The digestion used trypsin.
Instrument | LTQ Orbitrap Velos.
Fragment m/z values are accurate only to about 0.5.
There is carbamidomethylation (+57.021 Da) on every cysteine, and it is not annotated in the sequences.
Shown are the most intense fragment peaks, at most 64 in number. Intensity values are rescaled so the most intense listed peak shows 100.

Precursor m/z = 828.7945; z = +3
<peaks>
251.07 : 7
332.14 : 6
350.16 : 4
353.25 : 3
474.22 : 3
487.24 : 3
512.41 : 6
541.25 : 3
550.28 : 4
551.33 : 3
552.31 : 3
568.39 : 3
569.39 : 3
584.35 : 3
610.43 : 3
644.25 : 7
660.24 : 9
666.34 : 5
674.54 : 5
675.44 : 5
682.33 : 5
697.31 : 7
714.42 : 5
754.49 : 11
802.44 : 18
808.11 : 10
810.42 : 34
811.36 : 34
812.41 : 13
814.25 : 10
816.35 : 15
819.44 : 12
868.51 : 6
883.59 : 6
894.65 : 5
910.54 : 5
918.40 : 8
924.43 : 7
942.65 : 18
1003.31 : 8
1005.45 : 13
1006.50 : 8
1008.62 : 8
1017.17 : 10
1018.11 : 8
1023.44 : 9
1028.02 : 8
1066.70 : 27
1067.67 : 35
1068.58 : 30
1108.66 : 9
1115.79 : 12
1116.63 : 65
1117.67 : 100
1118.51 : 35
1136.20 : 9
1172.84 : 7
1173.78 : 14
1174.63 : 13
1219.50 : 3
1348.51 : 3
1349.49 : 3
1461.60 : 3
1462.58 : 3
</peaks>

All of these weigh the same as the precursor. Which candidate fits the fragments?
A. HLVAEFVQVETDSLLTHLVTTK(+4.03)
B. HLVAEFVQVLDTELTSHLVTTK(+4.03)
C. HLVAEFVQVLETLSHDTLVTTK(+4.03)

Answer: C

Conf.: 0.99
Interpreted peaks:
b2 251.07
b3-H2O 332.14
b3 350.16
y3 353.25
b9++ 512.41
b5 550.28
y11++ 610.43
y6 666.34
b6 697.31
y16++ 894.65
y8 918.40
b8 924.43
y9 1005.45
b18++ 1017.17
b9 1023.44
b19++ 1066.70
y19++ 1067.67
b20++ 1116.63
y20++ 1117.67
y21++ 1173.78
y11 1219.50